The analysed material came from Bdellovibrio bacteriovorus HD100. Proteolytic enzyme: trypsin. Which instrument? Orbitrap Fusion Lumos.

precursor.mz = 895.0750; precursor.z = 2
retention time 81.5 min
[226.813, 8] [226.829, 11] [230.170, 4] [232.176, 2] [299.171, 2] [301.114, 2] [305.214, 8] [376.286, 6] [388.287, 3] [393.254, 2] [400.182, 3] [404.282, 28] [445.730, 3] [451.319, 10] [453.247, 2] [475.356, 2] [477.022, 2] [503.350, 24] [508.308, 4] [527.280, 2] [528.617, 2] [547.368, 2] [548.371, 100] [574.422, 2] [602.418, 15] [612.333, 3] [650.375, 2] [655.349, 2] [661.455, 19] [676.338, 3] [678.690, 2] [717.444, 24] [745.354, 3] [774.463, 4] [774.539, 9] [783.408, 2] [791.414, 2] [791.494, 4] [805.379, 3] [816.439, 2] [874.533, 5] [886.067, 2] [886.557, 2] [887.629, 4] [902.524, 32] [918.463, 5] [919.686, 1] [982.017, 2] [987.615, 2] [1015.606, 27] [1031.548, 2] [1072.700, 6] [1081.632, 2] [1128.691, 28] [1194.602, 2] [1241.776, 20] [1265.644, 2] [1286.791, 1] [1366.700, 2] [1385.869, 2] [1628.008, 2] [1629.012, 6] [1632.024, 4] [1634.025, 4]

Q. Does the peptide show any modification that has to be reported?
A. Yes. Modification(s): a TMTpro tag on the N-terminus and a TMTpro tag on K11.

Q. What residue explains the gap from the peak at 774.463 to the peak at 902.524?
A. The gap equals 128.061 and corresponds to glutamine (Q), which has a residue mass of 128.059.

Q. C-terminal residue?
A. Lysine, i.e. K.

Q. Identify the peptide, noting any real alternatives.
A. {"[TMTpro]-VVVDGQILLPK[TMTpro]": "99%"}

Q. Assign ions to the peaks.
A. 299.17 = internal GQI | 301.11 = internal DGQ | 305.21 = whole tag | 376.29 = a1 | 400.18 = internal VDGQ | 404.28 = b1 | 451.32 = y1 | 475.36 = a2 | 503.35 = b2 | 548.37 = y2 | 574.42 = a3 | 602.42 = b3 | 661.46 = y3 | 717.44 = b4 | 774.46 = b5 | 774.54 = y4 | 874.53 = a6 | 886.07 = prec-H2O^2 | 886.56 = prec-NH3^2 | 887.63 = y5 | 902.52 = b6 | 987.62 = a7 | 1015.61 = b7 | 1072.70 = y7 | 1128.69 = b8 | 1241.78 = b9 | 1286.79 = y9 | 1385.87 = y10

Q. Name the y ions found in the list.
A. y1, y2, y3, y4, y5, y7, y9 and y10.

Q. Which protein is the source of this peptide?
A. Putative pilus assembly transmembrane protein (PilQ, Q6MRH2), residues 149 to 159.

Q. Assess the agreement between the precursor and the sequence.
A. Computed m/z 895.0758, giving -0.9 ppm error.

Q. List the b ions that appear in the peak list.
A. b1, b2, b3, b4, b5, b6, b7, b8 and b9.